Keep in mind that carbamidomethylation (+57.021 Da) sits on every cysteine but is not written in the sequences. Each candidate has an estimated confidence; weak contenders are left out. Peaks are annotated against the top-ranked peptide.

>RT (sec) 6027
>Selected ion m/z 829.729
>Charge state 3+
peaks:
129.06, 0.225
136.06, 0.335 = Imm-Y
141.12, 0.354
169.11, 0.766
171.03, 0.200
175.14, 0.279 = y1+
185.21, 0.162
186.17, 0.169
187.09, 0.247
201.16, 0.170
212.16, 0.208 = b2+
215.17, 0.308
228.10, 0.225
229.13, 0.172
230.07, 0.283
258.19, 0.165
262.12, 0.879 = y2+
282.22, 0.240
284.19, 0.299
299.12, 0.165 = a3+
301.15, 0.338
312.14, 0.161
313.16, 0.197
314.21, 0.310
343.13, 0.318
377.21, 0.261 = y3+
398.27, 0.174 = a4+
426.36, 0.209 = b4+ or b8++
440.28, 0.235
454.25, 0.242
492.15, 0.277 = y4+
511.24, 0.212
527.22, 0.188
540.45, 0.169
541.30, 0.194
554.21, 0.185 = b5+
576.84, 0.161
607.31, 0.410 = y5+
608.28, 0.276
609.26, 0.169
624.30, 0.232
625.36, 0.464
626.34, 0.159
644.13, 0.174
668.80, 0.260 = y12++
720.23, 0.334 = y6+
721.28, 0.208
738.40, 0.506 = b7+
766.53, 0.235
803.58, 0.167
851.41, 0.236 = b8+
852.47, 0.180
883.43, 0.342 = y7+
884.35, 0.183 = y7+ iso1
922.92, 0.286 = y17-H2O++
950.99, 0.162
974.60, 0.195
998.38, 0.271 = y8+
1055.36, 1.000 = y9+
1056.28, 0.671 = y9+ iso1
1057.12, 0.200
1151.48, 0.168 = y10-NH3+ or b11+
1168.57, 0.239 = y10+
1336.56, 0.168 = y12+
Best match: NPDVQALLNDAPALGDYLDDDSR
Probability: 0.99
Molecular formula: C105H163N29O41
Monoisotopic mass: 2486.1561 Da
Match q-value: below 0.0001
Precursor neutral mass: 2486.165 Da

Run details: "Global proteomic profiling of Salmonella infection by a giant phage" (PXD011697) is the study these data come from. Species of origin: Salmonella phage SPN3US. The sample: material: cells; medium: M9CA medium with glucose. The protease used was trypsin. Recorded on Orbitrap Fusion Lumos. MS2 resolution: low (0.5 m/z tolerance).